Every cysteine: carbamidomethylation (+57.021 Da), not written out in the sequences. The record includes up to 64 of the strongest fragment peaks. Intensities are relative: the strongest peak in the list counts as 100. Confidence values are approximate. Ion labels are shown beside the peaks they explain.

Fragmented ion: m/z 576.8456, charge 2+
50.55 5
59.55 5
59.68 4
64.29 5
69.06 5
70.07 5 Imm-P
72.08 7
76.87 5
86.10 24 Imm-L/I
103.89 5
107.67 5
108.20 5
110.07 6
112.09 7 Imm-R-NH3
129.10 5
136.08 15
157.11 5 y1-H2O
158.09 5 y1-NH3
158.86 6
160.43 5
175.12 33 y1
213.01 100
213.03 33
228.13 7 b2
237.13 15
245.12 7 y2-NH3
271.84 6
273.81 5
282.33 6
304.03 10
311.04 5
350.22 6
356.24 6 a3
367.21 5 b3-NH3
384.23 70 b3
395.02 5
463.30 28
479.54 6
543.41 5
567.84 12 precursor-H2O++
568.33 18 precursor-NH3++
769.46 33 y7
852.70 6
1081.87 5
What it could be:
  INRPPISLSR | fairly confident
Elemental formula: C50H89N17O14; Matched intensity: 42%; Source protein: Large subunit ribosomal protein L18-A (CNAG_01224, J9VT96); Position in protein: 56-65; Species: Cryptococcus neoformans

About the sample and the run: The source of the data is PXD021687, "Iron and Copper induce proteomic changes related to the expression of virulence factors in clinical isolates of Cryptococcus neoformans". Taxon: Cryptococcus neoformans VNI. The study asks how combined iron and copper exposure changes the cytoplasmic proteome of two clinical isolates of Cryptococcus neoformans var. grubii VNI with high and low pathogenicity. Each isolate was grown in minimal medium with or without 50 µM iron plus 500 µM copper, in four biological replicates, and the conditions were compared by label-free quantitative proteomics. Sample conditions: strain: clinical isolate 2807 (VNI); material: cytoplasmic protein extract of yeast cells; medium: minimal medium. Proteolysis: trypsin. Instrument = Q Exactive HF.